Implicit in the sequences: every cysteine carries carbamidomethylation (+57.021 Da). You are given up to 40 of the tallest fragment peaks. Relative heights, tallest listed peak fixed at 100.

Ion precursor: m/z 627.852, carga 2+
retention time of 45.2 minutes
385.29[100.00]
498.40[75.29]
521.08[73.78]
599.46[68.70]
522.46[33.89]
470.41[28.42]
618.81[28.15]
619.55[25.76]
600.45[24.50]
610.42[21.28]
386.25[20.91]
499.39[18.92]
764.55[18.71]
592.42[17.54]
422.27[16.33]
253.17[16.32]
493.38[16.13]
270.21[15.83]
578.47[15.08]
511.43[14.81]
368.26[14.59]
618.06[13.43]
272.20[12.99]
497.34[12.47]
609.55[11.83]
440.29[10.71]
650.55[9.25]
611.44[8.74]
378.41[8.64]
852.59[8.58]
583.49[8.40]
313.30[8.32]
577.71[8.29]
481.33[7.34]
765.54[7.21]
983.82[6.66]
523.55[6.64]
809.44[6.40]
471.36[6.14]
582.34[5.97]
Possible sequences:
1. VDYINKHLPR: very high
Mods: none; Formula: C57H91N17O15; Calculated monoisotopic mass: 1253.6881 Da; Bond coverage: 8 of 9; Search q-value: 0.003; Protein match: Alpha-2-HS-glycoprotein (AHSG, P12763); Residues: 45-54; Protein's organism: Bos taurus; Peptide ends: one end was not made by the enzyme
Peak assignments: 272.20 y2, 385.29 y3, 522.46 y4, 650.55 y5, 764.55 y6, 521.08 y8++, 578.47 y9++, 378.41 b3, 983.82 b8, 368.26 y3-NH3, 852.59 b7-H2O, 618.81 precursor-H2O++, 386.25 y3 iso1, 523.55 y4 iso1, 765.54 y6 iso1

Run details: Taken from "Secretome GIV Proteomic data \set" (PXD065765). The sample comes from Grouper iridovirus. Three biological replicates of infected-cell supernatant were analysed; no uninfected control runs are included. Digestion enzyme: trypsin. Fragmentation by CID; spectra measured on LTQ Orbitrap Velos. Fragments were measured at unit resolution, so match them within 0.5 m/z.